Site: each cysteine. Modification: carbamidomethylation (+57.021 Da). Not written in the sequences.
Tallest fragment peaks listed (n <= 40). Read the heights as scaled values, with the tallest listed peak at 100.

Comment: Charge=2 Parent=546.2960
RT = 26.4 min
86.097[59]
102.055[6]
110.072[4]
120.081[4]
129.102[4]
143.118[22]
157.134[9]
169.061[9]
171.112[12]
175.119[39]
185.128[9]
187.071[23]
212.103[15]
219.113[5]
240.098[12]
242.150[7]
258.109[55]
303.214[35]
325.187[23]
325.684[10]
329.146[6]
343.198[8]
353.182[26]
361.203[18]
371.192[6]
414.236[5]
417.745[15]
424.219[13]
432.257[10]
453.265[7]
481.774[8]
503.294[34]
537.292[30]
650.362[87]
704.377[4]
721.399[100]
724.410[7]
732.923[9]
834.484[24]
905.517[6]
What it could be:
* EGALAFAEKR (99%)
Mods: none | Calculated mass: 1090.5771 Da | Error: +0.3 ppm | Intensity explained: 86% | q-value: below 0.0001 | Organism: Frankia alni | Measured neutral mass: 1090.577 Da
Ion assignments: 86.10 -> immonium L/I, 102.06 -> a1, 120.08 -> immonium F, 157.13 -> int(AL-28), 169.06 -> b2-18, 175.12 -> y1, 185.13 -> int(AL), 187.07 -> b2, 219.11 -> int(AF), 240.10 -> b3-18, 242.15 -> int(GAL), 258.11 -> b3, 303.21 -> y2, 325.68 -> y5^2, 343.20 -> a4, 353.18 -> b4-18, 361.20 -> y6^2, 371.19 -> b4, 417.75 -> y7^2, 424.22 -> b5-18, 432.26 -> y3, 453.27 -> y8^2, 481.77 -> y9^2, 503.29 -> y4, 537.29 -> parent-18^2, 650.36 -> y5, 704.38 -> y6-17, 721.40 -> y6, 834.48 -> y7, 905.52 -> y8

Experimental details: Species sampled: Frankia alni ACN14a. Sample conditions: strain: ACN14a. Digestion enzyme: trypsin. For these measurements the instrument was Q Exactive.